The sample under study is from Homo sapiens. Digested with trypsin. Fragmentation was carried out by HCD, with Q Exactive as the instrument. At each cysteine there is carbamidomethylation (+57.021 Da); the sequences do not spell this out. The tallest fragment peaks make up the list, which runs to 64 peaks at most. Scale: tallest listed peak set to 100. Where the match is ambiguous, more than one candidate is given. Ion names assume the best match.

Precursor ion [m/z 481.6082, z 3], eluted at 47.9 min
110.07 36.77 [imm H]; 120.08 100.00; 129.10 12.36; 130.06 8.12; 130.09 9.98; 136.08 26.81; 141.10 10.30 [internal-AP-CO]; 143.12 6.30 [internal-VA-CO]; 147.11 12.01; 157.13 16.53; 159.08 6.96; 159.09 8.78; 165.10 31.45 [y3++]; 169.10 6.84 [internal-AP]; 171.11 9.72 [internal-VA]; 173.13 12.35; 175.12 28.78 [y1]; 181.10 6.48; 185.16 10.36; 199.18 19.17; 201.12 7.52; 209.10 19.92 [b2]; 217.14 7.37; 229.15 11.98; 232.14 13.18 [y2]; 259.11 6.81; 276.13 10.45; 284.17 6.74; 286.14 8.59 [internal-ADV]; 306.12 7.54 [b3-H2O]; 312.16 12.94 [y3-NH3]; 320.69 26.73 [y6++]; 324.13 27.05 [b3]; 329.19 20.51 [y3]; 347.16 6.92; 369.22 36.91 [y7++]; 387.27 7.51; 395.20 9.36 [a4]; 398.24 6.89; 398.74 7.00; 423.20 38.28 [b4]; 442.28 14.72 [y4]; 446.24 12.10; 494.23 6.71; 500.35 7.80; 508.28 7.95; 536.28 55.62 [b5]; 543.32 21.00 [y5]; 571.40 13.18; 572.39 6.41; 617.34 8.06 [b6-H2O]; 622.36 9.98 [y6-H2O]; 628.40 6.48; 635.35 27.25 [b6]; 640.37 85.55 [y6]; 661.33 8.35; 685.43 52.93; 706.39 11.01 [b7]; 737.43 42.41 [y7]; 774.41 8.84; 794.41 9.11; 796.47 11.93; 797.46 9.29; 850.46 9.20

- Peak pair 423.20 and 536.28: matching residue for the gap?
  The step is 113.08; leucine or isoleucine (L/I) has residue mass 113.08 and matches it.

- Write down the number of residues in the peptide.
  14 residues.

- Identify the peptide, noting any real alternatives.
    HADVIVAPPTLPGR (confident, 99%)

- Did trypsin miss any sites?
  It has none.

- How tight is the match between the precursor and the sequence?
  Since the calculated m/z is 481.6087, the error works out to -1.0 ppm.

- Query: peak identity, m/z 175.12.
  m/z: 175.12 | Ion: y1 | Description: the last residue (R), charge 1+

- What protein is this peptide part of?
  Calcium-activated chloride channel regulator 4 (CLCA4, Q14CN2), residues 100 to 113.